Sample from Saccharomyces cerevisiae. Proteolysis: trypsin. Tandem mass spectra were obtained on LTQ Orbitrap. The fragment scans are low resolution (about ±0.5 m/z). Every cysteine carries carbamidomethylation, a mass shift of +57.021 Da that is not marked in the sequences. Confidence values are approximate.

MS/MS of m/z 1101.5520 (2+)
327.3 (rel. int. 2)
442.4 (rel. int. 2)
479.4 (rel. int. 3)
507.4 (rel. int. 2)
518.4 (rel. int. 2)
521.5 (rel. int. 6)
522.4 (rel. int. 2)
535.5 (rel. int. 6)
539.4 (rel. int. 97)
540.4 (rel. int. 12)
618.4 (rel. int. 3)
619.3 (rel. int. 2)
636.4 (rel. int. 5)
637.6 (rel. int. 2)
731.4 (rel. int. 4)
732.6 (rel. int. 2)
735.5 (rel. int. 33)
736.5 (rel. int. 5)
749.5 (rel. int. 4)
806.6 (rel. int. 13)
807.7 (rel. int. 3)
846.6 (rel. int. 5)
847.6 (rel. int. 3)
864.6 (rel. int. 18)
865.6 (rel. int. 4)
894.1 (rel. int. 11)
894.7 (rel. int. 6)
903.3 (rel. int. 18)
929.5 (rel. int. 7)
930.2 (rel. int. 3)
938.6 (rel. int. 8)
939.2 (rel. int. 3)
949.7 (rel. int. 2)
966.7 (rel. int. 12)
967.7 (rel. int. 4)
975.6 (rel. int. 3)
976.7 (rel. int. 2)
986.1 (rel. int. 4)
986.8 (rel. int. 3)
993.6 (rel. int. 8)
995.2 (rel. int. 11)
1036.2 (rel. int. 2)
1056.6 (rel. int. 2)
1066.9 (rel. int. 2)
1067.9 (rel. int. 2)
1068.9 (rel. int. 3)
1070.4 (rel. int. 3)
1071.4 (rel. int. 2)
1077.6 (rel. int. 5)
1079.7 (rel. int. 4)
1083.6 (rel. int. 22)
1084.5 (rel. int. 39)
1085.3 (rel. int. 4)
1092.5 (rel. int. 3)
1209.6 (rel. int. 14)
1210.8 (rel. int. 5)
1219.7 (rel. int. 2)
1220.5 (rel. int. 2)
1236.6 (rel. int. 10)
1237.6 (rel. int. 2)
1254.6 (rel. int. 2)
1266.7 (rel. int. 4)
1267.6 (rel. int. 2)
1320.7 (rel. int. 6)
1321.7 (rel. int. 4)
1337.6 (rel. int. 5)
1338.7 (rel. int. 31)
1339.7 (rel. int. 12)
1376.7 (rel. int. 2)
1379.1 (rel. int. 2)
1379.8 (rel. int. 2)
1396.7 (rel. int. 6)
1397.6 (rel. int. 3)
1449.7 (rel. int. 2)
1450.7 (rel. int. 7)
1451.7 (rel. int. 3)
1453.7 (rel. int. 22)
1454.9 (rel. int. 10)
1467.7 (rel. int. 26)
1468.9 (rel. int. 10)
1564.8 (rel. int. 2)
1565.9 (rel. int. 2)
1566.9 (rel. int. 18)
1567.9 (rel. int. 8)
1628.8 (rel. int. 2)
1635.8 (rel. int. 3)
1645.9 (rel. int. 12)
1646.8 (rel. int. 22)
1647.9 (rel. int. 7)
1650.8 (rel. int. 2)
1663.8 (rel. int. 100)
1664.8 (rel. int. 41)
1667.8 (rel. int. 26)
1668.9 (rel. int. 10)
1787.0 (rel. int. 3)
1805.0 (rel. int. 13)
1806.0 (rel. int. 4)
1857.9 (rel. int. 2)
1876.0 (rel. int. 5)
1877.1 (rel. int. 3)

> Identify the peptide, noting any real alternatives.
NVIAHTLDENECAPVPPAVR [99%]

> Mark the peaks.
442.4  y4
521.5  y5-H2O
535.5  b5
539.4  y5
540.4  y5+i
618.4  b6-H2O
636.4  b6
731.4  b7-H2O
735.5  y7
736.5  y7+i
749.5  b7
806.6  y8
807.7  y8+i
846.6  b8-H2O
864.6  b8
865.6  b8+i
894.1  y16-H2O(2+)
903.3  y16(2+)
938.6  y17(2+)
966.7  y9
967.7  y9+i
975.6  b9-H2O
986.1  y18-H2O(2+)
993.6  b9
995.2  y18(2+)
1077.6  y10-H2O
1079.7  a10
1209.6  y11
1210.8  y11+i
1219.7  b11-NH3
1236.6  b11
1237.6  b11+i
1320.7  y12-H2O
1338.7  y12
1339.7  y12+i
1396.7  b12
1397.6  b12+i
1449.7  b13-H2O
1450.7  b13-NH3
1451.7  b13-NH3+i
1453.7  y13
1454.9  y13+i
1467.7  b13
1468.9  b13+i
1564.8  b14
1565.9  b14+i
1566.9  y14
1567.9  y14+i
1645.9  b15-H2O
1646.8  b15-NH3
1647.9  b15-NH3+i
1650.8  y15-NH3
1663.8  b15
1664.8  b15+i
1667.8  y15
1668.9  y15+i
1787.0  y16-H2O
1805.0  y16
1806.0  y16+i
1876.0  y17
1877.1  y17+i

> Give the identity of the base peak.
m/z 1663.8: b15, the first 15 residues (NVIAHTLDENECAPV), charge 1+.

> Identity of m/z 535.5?
m/z: 535.5 | Ion: b5 | Description: the first 5 residues (NVIAH), charge 1+